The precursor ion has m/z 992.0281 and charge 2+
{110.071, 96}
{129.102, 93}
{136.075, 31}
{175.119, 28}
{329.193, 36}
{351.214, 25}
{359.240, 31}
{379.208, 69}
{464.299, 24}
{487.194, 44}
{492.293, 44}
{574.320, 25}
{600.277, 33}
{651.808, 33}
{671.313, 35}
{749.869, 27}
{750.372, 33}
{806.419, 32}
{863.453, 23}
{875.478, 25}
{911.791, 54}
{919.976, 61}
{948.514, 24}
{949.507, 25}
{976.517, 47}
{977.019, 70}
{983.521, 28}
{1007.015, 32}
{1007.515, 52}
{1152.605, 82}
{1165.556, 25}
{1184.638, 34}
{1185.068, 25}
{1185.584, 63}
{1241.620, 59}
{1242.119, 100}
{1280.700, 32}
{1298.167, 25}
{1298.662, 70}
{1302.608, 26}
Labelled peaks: y5 (574.320), y11 (1184.638), y17++ (948.514), b4 (487.194), b5 (600.277), b6 (671.313), y1-H2O (129.102), precursor-NH3++ (983.521), Imm-H (110.071)
Shortlist:
* SFHDLAKAAFHALGLQEK - 90%
Error: +2.1 ppm; Matched intensity: 24%; Backbone bonds with an ion: 6 of 17; Organism: Akkermansia muciniphila; Residues whose order the peaks leave open: F2-D4, A8-L13, G14-K18

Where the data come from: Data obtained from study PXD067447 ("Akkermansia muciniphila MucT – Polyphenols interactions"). Species: Akkermansia muciniphila ATCC BAA-835. Digestion protease: trypsin. Mass spectrometer: Orbitrap Exploris 480. Fragmentation method: HCD.